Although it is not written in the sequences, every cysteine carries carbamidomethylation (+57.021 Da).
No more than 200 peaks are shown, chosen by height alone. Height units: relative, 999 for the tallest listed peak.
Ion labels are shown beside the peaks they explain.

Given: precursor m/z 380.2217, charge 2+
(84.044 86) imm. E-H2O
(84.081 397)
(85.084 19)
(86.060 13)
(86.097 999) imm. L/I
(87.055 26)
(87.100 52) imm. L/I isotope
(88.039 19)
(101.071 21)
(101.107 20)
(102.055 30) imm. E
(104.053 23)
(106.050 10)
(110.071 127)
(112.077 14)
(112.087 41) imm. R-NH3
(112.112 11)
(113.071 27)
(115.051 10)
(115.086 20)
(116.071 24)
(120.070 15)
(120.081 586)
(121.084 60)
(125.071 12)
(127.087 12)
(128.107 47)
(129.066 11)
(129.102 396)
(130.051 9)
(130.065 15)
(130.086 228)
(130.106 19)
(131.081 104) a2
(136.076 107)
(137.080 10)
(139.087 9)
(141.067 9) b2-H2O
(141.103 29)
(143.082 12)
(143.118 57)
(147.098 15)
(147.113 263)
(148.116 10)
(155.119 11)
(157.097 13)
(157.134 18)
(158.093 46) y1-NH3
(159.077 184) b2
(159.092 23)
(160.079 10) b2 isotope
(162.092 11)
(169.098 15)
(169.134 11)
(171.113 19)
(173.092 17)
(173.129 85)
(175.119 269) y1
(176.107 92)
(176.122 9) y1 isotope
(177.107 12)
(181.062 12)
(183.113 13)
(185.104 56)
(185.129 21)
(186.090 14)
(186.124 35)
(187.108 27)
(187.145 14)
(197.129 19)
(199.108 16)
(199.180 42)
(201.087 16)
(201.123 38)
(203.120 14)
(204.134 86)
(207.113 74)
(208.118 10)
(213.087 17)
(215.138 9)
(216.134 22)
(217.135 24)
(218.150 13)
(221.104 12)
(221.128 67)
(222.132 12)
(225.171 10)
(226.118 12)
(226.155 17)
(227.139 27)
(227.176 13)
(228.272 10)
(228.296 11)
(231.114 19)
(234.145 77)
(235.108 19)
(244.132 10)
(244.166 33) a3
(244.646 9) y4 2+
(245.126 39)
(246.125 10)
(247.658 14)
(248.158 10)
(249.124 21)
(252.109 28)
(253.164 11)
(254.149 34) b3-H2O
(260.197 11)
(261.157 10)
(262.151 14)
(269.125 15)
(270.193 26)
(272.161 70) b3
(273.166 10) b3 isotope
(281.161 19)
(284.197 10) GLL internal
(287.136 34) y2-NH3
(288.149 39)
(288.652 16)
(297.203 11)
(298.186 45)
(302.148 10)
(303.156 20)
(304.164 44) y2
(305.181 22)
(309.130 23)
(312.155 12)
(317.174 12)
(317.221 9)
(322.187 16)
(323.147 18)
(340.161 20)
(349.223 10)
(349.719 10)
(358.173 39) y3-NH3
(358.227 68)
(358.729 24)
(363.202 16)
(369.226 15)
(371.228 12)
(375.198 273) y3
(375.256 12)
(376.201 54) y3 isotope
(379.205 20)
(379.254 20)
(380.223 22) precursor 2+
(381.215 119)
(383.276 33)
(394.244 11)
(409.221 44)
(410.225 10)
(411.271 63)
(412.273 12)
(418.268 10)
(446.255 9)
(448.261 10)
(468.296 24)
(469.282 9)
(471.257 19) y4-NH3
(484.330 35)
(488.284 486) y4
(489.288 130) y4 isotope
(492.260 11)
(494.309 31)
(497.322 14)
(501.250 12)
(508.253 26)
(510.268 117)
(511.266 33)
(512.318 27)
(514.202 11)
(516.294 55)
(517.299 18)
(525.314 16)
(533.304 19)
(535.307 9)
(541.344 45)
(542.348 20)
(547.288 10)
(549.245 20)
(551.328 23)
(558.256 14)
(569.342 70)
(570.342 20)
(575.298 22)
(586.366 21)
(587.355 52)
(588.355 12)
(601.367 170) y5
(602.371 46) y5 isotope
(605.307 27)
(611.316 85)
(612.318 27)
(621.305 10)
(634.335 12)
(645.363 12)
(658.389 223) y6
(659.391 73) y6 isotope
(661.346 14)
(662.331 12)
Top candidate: TGLLAER (prob. 99%)
Modifications: none | Elemental formula: C32H58N10O11 | Error: +0.3 ppm | Explained intensity: 38% | Cleavages seen: 6 of 6 | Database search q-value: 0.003 | Source protein: Multifunctional fusion protein (101741966, A0A8R1WLM8) | Residues: 368-374 | Protein's organism: Bombyx mori | Stretches of unproven order: none

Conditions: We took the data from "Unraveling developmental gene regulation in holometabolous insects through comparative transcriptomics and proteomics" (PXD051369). Taxon: Bombyx mori. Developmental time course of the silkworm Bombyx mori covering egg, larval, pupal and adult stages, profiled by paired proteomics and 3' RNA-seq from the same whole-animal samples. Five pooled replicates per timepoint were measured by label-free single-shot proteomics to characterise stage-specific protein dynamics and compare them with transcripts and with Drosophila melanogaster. Conditions of this sample: material: whole animal; time: egg, freshly laid (white); stage: egg. Peptides were generated by digestion with trypsin. Spectra were recorded on Orbitrap Exploris 480 using HCD fragmentation.